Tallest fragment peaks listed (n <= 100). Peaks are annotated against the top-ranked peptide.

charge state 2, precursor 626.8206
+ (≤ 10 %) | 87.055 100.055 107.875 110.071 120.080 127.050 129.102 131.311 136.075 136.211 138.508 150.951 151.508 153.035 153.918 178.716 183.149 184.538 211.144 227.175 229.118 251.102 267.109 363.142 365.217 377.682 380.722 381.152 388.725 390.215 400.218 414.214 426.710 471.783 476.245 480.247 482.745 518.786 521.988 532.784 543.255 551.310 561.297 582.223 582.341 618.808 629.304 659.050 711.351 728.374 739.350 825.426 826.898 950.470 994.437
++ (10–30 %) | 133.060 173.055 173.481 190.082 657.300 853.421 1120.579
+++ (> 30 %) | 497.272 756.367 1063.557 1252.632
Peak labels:
b6: 756.367
parent: 1252.632
y5: 497.272
b9: 1063.557
b10: 1120.579
b7: 853.421
y2-NH3: 173.055
b5: 657.300
y2: 190.082
y1: 133.060
a7: 825.426
a6: 728.374
imm H: 110.071
b8: 950.470
b3: 414.214
internal PI-CO: 183.149
b4: 543.255
internal HE: 267.109
y4: 400.218
internal HEN: 381.152
y5-NH3: 480.247
internal HEN-H2O: 363.142
a5: 629.304
internal PI: 211.144
imm Y: 136.075
internal PPIG: 365.217
imm N: 87.055
First choice: YLHENVPPIGN
How sure: 0.99
Modifications: none; Intensity explained: 83%; Backbone bonds with an ion: 8 of 10; From protein: Anaphase-promoting complex subunit 13 (ANAPC13, Q9BS18); Protein positions: 64-74; Precursor neutral mass: 1251.627 Da; Residues the ladder does not order: Y1-H3

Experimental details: The sample derives from Homo sapiens. Experimental condition: run type: fraction series; strain: SK-N-MC expressing HLA-A*02:01; material: cells; health: Ewing sarcoma; treatment: untreated; extract: HLA class I peptides (bb7.2 immunoprecipitation); fraction: 5. Was there a digestion step? No, the peptides were measured without protease treatment. Data acquired on Orbitrap Fusion.